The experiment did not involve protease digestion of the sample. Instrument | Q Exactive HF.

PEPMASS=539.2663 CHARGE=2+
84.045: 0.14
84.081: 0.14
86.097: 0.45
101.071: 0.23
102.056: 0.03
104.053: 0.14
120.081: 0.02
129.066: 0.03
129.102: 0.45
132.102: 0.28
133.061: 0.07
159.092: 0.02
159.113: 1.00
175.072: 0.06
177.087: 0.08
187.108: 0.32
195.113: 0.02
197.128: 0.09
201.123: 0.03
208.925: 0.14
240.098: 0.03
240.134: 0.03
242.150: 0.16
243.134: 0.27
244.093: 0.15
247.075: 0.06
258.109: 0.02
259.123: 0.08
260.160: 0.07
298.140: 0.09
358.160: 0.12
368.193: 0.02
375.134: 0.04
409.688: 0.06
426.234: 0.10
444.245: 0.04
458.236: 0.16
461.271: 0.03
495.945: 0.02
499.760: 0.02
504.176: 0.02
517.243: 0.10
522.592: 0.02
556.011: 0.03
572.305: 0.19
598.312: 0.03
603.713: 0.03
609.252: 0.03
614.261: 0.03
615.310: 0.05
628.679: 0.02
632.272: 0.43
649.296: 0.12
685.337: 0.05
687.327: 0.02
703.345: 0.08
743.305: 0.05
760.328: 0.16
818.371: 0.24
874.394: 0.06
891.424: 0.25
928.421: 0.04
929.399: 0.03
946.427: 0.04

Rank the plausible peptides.
1. SVKEQMDQI	0.99

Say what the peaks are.
m/z 84.045: imm(E-H2O)
m/z 84.081: imm(K-NH3)
m/z 86.097: imm(L/I)
m/z 101.071: imm(Q)
m/z 102.056: imm(E)
m/z 104.053: imm(M)
m/z 132.102: y1
m/z 159.113: a2
m/z 187.108: b2
m/z 240.098: int(EQ-H2O)
m/z 242.150: y2-H2O
m/z 243.134: y2-NH3
m/z 244.093: int(DQ)
m/z 247.075: int(MD)
m/z 258.109: int(EQ)
m/z 260.160: y2
m/z 358.160: y3-NH3
m/z 375.134: int(QMD)
m/z 409.688: b7^2+
m/z 426.234: b4-H2O
m/z 444.245: b4
m/z 504.176: int(EQMD)
m/z 517.243: int(KEQM)
m/z 572.305: b5
m/z 685.337: b6-H2O
m/z 703.345: b6
m/z 818.371: b7
m/z 874.394: y7-NH3
m/z 891.424: y7
m/z 928.421: b8-H2O
m/z 929.399: b8-NH3
m/z 946.427: b8

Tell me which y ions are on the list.
y1, y2 and y7.

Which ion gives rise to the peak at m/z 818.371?
m/z 818.371 is b7: the first 7 residues (SVKEQMD), charge 1+.